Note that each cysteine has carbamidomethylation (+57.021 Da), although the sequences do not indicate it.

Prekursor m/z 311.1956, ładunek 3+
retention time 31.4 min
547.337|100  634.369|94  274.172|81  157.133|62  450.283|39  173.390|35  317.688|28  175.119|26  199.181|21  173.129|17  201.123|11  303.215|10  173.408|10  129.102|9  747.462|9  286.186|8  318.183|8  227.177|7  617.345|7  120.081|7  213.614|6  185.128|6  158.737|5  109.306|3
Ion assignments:
120.081  Imm-F
157.133  a2
173.129  int(IS-CO)
175.119  y1
185.128  b2
199.181  int(LI-CO)
201.123  int(IS)
227.177  int(LI)
274.172  y4²⁺
286.186  y2-NH3
303.215  y2
317.688  y5²⁺
450.283  y3
547.337  y4
617.345  y5-NH3
634.369  y5
Peptide call: ALISPFKR
Conf.: 99%
Molecular formula: C44H74N12O10
Precursor mass error: -0.1 ppm
Intensity explained: 86%
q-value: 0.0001
Taxon: Ferrimicrobium acidiphilum
Neutral mass: 930.565 Da
Order taken from the database: A1-L2

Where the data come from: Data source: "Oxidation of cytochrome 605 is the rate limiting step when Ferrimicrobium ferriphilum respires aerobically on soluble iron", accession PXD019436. Sample species: Ferrimicrobium acidiphilum DSM 19497. The sample: run type: fraction series; strain: DSM 19497; material: cells; fraction: basic reverse phase fraction 02. enzyme=trypsin. Instrument: Orbitrap Fusion, HCD.